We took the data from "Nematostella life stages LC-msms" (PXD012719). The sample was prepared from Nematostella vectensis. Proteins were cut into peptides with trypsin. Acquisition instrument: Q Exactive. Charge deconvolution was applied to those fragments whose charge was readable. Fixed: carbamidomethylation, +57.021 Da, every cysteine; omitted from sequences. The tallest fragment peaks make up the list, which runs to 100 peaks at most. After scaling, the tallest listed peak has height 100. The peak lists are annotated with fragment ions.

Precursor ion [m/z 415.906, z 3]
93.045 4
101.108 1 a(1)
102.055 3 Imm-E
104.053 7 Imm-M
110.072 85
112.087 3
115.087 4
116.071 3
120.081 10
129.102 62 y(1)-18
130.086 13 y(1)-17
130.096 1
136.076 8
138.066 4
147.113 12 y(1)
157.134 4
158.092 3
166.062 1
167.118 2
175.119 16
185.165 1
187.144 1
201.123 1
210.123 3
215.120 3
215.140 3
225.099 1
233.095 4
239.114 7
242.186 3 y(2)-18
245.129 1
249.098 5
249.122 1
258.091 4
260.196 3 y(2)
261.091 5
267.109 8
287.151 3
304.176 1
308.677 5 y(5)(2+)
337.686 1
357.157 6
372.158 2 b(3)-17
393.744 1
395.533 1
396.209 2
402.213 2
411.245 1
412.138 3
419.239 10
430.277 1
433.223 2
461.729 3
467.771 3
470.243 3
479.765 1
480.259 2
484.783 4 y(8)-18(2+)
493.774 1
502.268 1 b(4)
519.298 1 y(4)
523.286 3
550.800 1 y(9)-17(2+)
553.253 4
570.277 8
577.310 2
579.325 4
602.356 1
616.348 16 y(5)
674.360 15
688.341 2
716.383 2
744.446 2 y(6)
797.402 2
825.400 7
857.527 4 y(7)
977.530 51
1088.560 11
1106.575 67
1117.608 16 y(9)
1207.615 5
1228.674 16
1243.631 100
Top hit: KMELKPCVLK 0.90
Calculated mass: 1244.6985 Da
Explained intensity: 22%
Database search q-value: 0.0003
From protein: DNA polymerase delta subunit 2 (NEMVEDRAFT_v1g244660, A7SEA6)
Position in protein: 111-120
Taxon: Nematostella vectensis